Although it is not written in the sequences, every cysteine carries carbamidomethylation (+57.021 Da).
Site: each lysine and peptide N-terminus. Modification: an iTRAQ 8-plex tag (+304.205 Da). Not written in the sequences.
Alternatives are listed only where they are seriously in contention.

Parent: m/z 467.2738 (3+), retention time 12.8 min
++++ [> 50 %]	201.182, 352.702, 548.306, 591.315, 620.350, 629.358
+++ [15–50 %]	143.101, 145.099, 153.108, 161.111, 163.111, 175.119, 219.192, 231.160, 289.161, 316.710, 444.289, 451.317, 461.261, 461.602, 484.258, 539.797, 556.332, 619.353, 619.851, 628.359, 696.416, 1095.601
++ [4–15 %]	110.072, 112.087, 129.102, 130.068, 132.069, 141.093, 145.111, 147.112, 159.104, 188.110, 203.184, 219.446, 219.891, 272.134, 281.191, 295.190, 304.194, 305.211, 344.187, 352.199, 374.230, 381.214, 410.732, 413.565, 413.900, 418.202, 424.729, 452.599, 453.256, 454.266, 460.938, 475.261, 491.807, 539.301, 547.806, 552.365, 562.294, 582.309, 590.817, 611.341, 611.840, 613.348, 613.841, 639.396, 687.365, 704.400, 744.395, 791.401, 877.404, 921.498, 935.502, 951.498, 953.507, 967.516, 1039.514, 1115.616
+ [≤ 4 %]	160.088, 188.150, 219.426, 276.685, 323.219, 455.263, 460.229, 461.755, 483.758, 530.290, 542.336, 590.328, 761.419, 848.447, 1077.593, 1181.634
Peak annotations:
- 112.087: imm(R-17)
- 231.160: b1(2+)
- 276.685: y2(2+)
- 295.190: b2(2+)
- 305.211: cleaved tag
- 344.187: b3-17(2+)
- 352.702: b3(2+)
- 381.214: b4(2+)
- 424.729: b5(2+)
- 451.317: y1
- 461.602: p-17(3+)
- 552.365: y2
- 639.396: y3
- 687.365: b3-17
- 696.416: y4
- 704.400: b3
- 744.395: b4-17
- 761.419: b4
- 848.447: b5
- 921.498: y6-18
Candidate: RQDGSTK
Assignment confidence: 99%
Molecular formula: C44[13C]14H102N18[15N]2O19
Precursor error: -3.2 ppm
Backbone bonds with an ion: 6 of 6
Source protein: Staphylococcal nuclease domain-containing protein 1 (C7M84_008091, A0A423TAD8)
Organism: Penaeus vannamei
Order not fixed by the main ion series: none

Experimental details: The biological source of the sample is Penaeus vannamei. Sample conditions: material: hepatopancreas; treatment: white spot syndrome virus infection; time: 12 h post infection. Proteolysis: trypsin. The spectra were recorded on Q Exactive HF.